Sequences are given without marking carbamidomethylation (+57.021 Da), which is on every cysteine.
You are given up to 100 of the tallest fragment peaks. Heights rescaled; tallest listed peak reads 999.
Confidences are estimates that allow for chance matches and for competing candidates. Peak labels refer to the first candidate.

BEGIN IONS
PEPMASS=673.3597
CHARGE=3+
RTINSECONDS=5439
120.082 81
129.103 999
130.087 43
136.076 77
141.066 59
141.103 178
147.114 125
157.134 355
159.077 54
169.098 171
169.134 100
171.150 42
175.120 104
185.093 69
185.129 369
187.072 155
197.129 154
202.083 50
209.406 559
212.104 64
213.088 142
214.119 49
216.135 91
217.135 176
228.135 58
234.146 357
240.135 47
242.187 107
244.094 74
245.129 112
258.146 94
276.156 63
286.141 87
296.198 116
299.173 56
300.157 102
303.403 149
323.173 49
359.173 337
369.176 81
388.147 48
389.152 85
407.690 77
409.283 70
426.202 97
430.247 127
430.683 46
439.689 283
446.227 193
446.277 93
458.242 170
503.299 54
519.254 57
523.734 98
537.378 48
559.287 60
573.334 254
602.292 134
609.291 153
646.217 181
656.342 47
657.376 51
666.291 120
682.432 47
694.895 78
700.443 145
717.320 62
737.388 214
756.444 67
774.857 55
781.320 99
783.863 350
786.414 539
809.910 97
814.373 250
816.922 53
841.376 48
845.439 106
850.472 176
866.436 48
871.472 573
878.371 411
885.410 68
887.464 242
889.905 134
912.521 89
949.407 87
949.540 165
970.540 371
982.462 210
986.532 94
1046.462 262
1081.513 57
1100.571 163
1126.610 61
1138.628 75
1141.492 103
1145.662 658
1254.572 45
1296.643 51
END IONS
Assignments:
147.114: y1+ +K
234.146: y2+ +S
446.227: y4+ +PD
609.291: y5+ +Y
737.388: y6+ +K
850.472: y7+ +I
949.540: y8+ +V
1145.662: y10+ +PV
573.334: y10++
694.895: y13++ +SGV
185.129: b2+ +IA
300.157: b3+ +D
129.103: y1-H2O+
130.087: y1-NH3+
216.135: y2-H2O+
369.176: b4-H2O+
157.134: a2+
296.198: int(VPV)
388.147: int(ADSN)
409.283: int(PVVI)
537.378: int(PVVIK)
700.443: int(PVVIKY)
136.076: immonium Y
Candidate peptides: {"IADSNESGVPVVIKYPDSK": "99%"}
Calculated mass: 2017.0368 Da
Bonds covered: 11 of 18
Protein match: Iron-sulfur cluster transfer protein Nubpl (Nubpl, Q9V9M8)
Species: Drosophila melanogaster
Precursor neutral mass: 2017.057 Da
Stretches of unproven order: I1-A2, S4-E6, S7-V9, P10-V11, P16-D17

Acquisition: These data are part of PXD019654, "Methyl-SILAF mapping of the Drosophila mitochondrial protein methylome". Biological source: Drosophila melanogaster. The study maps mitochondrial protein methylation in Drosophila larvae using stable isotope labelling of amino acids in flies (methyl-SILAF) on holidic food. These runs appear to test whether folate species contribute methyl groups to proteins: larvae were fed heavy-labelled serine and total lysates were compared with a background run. Digestion: trypsin. How were the ions fragmented? By HCD.